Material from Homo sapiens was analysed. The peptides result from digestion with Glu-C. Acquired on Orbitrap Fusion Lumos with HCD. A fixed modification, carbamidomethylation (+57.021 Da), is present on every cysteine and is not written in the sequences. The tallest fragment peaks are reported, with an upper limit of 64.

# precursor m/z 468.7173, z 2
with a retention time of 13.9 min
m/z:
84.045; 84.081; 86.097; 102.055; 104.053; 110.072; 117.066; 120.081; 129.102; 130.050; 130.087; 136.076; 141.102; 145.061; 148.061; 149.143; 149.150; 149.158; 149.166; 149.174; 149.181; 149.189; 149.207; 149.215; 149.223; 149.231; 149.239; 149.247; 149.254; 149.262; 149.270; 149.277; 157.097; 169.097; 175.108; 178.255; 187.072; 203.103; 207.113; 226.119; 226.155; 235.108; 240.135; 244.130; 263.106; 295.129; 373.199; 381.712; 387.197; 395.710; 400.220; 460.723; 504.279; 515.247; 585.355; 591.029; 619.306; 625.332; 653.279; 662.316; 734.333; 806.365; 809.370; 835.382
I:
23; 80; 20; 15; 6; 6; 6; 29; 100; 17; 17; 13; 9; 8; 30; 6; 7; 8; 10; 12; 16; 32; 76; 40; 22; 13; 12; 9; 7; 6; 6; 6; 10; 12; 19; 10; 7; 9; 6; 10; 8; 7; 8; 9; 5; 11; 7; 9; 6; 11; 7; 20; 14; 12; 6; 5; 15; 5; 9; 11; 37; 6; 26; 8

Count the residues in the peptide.
A total of 8 residues.

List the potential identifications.
TTDDSLRE (0.99)

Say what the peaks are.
[(148.061, "y(1)"), (504.279, "y(4)"), (619.306, "y(5)"), (734.333, "y(6)"), (835.382, "y(7)"), (203.103, "b(2)"), (130.050, "y(1)-H2O"), (400.220, "y(3)-NH3"), (244.130, "y(4)-NH3 2+"), (175.108, "a(2)"), (84.045, "immonium E-H2O"), (86.097, "immonium L/I"), (102.055, "immonium E")]

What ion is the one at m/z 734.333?
The peak at m/z 734.333 comes from y(6), that is, the last 6 residues (DDSLRE), charge 1+.